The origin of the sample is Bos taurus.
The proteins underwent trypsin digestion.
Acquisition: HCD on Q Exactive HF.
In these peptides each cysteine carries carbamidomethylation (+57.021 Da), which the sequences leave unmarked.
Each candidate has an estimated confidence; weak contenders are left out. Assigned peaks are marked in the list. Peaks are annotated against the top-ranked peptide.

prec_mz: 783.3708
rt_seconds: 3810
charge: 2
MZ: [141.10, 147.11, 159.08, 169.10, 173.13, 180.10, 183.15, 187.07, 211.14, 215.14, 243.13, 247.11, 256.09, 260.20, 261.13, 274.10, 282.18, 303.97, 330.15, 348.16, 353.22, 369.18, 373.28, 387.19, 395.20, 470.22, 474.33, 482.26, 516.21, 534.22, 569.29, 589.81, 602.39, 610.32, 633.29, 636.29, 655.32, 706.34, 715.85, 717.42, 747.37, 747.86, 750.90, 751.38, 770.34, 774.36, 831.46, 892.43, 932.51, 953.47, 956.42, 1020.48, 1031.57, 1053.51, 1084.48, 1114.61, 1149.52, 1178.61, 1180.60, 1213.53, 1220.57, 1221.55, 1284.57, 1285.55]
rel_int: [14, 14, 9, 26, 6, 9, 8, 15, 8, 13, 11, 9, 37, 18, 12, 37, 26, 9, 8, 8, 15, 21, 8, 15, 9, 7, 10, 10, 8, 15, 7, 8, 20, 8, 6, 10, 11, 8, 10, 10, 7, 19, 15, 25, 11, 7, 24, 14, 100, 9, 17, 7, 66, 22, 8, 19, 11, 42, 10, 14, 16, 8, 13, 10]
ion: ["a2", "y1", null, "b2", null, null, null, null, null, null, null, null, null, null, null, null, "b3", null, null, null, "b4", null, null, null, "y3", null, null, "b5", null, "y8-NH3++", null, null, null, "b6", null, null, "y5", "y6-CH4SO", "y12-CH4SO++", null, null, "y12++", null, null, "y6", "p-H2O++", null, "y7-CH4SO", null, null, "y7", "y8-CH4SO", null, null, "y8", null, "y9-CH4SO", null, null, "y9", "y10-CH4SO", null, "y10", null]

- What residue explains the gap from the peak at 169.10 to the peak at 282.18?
  The interval measures 113.08 and matches leucine or isoleucine (L/I), residue mass 113.08.

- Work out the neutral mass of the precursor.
  The expression (m/z − 1.00728) × 2 evaluates to 1564.727 Da.

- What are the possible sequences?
  APLAEQWDLM(ox)TM(ox)K (near certain)
Likely also present: DASLM(ox)VTNDGATILK (2+, m/z 782.90): b2 187.07, y2 260.20, b3 274.10, y3 373.28, b4 387.19, y4 474.33, y6 602.39, b6 633.29, y8 831.46, y9 932.51, y10 1031.57, y11 1178.61